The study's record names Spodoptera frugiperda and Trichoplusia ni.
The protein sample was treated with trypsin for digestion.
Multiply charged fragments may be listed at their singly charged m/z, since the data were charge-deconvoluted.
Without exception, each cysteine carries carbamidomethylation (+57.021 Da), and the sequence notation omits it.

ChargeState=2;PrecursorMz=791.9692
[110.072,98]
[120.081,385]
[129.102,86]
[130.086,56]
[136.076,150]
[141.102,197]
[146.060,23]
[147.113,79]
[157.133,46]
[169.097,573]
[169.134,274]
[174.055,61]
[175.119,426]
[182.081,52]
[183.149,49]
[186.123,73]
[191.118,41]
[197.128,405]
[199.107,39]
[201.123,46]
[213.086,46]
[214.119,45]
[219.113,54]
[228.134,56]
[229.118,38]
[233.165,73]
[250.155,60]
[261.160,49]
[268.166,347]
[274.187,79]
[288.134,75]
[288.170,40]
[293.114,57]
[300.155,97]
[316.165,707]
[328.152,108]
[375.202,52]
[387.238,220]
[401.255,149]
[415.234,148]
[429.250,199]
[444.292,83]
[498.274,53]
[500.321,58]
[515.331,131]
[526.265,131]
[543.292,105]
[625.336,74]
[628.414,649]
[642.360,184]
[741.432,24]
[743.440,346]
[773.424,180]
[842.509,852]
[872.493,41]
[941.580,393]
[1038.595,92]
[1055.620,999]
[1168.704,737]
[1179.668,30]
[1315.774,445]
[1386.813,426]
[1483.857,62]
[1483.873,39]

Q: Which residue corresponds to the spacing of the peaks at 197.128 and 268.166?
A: Observed difference: 71.038. Matching residue: alanine (A). Residue mass: 71.037.

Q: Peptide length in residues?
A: The peptide is 15 residues long.

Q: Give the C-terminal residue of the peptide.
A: It is arginine (R).

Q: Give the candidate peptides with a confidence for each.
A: VPAFLNVVDIAGLVR (prob. 99%)

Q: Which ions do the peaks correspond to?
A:
ion	m/z
immonium F	120.081
PA-28 internal	141.102
PA internal	169.097
a2	169.134
y1	175.119
NV-28 internal	186.123
AF-28 internal	191.118
b2	197.128
DI-28 internal	201.123
NV internal	214.119
AF internal	219.113
LN internal	228.134
DI internal	229.118
FL-28 internal	233.165
b3-18	250.155
FL internal	261.160
b3	268.166
y2	274.187
DIA internal	300.155
PAF internal	316.165
FLN internal	375.202
a4	387.238
b4	415.234
PAFL internal	429.250
y4	444.292
y5	515.331
PAFLN internal	543.292
b6-17	625.336
y6	628.414
b6	642.360
b7	741.432
y7	743.440
y8	842.509
y9	941.580
y10-17	1038.595
y10	1055.620
y11	1168.704
y12	1315.774
y13	1386.813
y14	1483.857

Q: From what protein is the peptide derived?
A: SFRICE_016755 (SFRICE_016755, A0A2H1WHQ7, Spodoptera frugiperda), residues 1953 to 1967; number of other genes with the same peptide: 4.

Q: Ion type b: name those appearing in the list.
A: b2, b3, b4, b6 and b7.